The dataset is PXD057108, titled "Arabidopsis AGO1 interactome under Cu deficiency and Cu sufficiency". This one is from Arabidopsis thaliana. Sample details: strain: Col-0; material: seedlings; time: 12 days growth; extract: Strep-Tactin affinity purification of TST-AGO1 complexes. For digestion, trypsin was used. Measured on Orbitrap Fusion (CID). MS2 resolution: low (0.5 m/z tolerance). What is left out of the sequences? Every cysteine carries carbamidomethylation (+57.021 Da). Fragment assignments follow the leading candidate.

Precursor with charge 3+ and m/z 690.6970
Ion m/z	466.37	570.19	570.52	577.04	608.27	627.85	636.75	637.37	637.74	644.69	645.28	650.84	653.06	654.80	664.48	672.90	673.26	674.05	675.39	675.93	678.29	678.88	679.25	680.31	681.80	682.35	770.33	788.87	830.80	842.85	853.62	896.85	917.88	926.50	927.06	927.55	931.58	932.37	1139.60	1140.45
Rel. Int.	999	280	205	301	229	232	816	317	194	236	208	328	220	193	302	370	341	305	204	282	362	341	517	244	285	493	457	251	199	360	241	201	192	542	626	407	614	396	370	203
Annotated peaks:
466.37,y8++
931.58,y8
926.50,y16++
770.33,b6
1139.60,b10
650.84,y12++
570.19,b10++
788.87,y14++
608.27,y5
675.39,b12++
1140.45,b10 isotope
896.85,b16++
Interpretation: FAFEKFPGSQPLLTTQMK (confidence 90%)
Mods: none
Molecular formula: C97H148N22O26S
Intensity explained: 34%
Backbone bonds with an ion: 7 of 17
Observed mass: 2069.069 Da
Stretches of unproven order: F1-A2, F3-E4, K5-F6, P7-Q10, P11-L12, T14-Q16, M17-K18